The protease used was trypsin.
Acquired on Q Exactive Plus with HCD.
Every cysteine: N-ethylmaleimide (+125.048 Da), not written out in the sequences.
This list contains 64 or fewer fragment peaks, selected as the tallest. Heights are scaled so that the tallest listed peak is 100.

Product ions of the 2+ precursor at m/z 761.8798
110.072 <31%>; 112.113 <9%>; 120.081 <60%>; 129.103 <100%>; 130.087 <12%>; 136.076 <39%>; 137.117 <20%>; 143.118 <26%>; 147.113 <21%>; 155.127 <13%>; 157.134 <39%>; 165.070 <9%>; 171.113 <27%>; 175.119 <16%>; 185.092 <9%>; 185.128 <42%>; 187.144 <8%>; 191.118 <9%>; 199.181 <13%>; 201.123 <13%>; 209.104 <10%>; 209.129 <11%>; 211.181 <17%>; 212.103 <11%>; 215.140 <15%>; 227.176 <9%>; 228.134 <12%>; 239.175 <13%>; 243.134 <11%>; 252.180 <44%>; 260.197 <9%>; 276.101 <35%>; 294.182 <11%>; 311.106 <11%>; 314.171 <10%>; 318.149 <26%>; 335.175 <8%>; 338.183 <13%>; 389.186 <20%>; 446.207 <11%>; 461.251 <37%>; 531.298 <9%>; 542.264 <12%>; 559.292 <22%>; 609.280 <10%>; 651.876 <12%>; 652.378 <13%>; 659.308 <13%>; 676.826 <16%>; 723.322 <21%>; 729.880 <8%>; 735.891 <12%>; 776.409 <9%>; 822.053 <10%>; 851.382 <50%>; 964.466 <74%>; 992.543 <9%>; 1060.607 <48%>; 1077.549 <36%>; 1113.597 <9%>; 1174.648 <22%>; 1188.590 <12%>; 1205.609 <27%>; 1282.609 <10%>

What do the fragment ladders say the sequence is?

Charge 2+ and m/z 761.8798 put the neutral mass of the precursor at 1521.745 Da.

Reading the y ions from the C-terminus, with water plus a proton (19.018) as the start:
y1 155.127: +136.109 = K(+8.01)
y2 252.180: +97.053 = P
y4 609.280: +357.100 = a gap (could be C(+125.05) + E, in either order)
y5 723.322: +114.042 = N
y6 851.382: +128.060 = Q
y7 964.466: +113.084 = L/I
y8 1077.549: +113.083 = L/I
y9 1205.609: +128.060 = Q
Gap from the last y ion to MH+: 317.14 = residues left unassigned

b series, N-terminal residue first, counted from a proton (1.007):
b2 171.113: +170.106 = a gap (could be A + V, or G + L/I, in either order)
b3 318.149: +147.036 = M(+15.99)
b4 446.207: +128.058 = Q
b5 559.292: +113.085 = L/I

These steps get as far as {170.106}M(ox)QLLQN{357.100}PK(+8), leaving the gaps open. L stands for leucine or isoleucine, which have the same mass.

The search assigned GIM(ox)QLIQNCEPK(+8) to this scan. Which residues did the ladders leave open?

- GI: calculated 170.106, observed 170.106
- C(nem)E: calculated 357.099, observed 357.100
Calculated mass 1521.741 Da; observed 1521.745 Da.

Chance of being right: 0.99
Peak labels: y1 155.127, y2 252.180, y4 609.280, y5 723.322, y6 851.382, y7 964.466, y8 1077.549, y9 1205.609, y10++ 676.826, b2 171.113, b3 318.149, b4 446.207, b5 559.292, y1-H2O 137.117, y9-NH3 1188.590, b5-NH3 542.264, a2 143.118, a5 531.298, parent-CH4SO++ 729.880, internal-IM(ox)Q 389.186